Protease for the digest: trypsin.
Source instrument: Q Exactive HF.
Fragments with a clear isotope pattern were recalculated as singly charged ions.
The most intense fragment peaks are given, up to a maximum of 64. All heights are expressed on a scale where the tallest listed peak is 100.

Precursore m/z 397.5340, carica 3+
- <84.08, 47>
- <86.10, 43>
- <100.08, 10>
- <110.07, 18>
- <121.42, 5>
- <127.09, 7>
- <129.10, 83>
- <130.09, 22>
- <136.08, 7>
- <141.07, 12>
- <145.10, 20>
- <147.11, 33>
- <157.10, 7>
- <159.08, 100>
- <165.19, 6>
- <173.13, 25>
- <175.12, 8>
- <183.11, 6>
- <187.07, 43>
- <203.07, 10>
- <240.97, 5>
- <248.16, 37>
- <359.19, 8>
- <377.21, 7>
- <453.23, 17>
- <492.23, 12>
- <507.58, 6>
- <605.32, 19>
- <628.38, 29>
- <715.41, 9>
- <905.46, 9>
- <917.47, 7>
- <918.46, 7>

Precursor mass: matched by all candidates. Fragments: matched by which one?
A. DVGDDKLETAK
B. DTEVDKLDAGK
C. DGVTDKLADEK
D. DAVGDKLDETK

The answer is DAVGDKLDETK, option D.

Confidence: very high
Peak annotations:
  84.08 imm K-NH3
  86.10 imm L/I
  129.10 y1-H2O
  130.09 y1-NH3
  147.11 y1
  157.10 internal VG
  159.08 a2
  187.07 b2
  248.16 y2
  359.19 y3-H2O
  377.21 y3
  453.23 y8++
  492.23 y4
  605.32 y5
  905.46 y8